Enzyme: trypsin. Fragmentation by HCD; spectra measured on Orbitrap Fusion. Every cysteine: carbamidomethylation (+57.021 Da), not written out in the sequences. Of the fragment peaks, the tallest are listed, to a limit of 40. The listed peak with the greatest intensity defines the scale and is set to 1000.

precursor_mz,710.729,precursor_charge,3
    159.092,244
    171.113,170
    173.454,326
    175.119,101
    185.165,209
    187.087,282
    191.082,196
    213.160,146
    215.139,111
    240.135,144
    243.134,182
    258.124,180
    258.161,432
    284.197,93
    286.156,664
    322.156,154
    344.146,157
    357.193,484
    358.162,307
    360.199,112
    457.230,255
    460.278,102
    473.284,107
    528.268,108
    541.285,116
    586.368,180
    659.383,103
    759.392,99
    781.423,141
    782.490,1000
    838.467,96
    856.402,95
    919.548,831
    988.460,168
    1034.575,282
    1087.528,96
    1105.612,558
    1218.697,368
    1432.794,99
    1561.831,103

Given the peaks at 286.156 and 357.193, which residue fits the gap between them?
Measured gap 71.037 versus residue mass 71.037: a match to alanine (A).

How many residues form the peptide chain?
A total of 19 residues.

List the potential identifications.
VWAVIEDVIADHPVLLNRA [99%]

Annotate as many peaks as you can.
imm. W (159.092); int. AV (171.113); int. VI-CO (185.165); int. VI (213.160); int. IE-CO (215.139); int. IE (243.134); int. WA (258.124); a2 (258.161); int. AVI (284.197); b2 (286.156); int. EDV (344.146); b3 (357.193); int. IED (358.162); y3 (360.199); int. VIED (457.230); y8^2+ (460.278); y4 (473.284); y5 (586.368); y12^2+ (659.383); y14^2+ (781.423); y7 (782.490); y8 (919.548); y9 (1034.575); y10 (1105.612); y11 (1218.697); y13 (1432.794); y14 (1561.831)

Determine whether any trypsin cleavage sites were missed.
The peptide has 1, after R18.

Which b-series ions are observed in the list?
b2 and b3.